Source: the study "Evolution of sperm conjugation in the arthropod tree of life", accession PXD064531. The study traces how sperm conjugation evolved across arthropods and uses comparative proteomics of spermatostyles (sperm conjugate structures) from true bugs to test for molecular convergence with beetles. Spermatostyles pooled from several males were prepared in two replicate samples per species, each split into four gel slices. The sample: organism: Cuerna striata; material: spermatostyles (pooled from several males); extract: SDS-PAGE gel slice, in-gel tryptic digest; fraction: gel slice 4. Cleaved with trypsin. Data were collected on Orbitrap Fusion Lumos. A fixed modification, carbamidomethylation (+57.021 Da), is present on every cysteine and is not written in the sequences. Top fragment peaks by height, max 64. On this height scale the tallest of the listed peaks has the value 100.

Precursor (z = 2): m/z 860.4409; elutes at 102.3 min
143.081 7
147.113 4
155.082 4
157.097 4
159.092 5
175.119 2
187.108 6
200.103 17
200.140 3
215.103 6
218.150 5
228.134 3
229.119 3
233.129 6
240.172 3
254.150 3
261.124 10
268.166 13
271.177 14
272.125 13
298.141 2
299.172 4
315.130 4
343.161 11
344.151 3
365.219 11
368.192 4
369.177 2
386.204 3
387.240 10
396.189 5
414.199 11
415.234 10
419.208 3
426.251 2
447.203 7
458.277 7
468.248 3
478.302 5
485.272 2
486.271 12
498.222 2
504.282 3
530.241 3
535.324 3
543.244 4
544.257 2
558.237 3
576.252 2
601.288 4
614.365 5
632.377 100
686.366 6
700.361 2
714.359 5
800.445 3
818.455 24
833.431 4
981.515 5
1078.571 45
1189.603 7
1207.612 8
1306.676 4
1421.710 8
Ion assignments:
- b2, 143.081
- y1, 147.113
- int PG, 155.082
- int GV, 157.097
- Imm-W, 159.092
- int VD-CO, 187.108
- b3, 200.103
- y2-H2O, 200.140
- int VD, 215.103
- y2, 218.150
- int AGV, 228.134
- int VE, 229.119
- int PY-CO, 233.129
- int PY, 261.124
- int PGL, 268.166
- a4, 271.177
- int GVD, 272.125
- b4, 299.172
- int AGVD, 343.161
- y3, 365.219
- a5, 386.204
- b5-H2O, 396.189
- b5, 414.199
- int PGLF, 415.234
- int PYW, 447.203
- y4, 478.302
- int PGLFA, 486.271
- y5, 535.324
- int PYWP, 544.257
- y6, 632.377
- int PYWPGL, 714.359
- y7, 818.455
- y8, 981.515
- y9, 1078.571
- y10-H2O, 1189.603
- y10, 1207.612
- y11, 1306.676
- y12, 1421.710
Leading candidate: AAGVDVEPYWPGLFAK
Confidence in the match: near certain
Competing matches: n/a
PTMs: none; Error: +0.3 ppm; Bonds covered: 14 of 15; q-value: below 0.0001; From protein: Large ribosomal subunit protein P1 (g.14985, A0A1B6G0G4); Location: 34-49; Order not shown by the fragments: none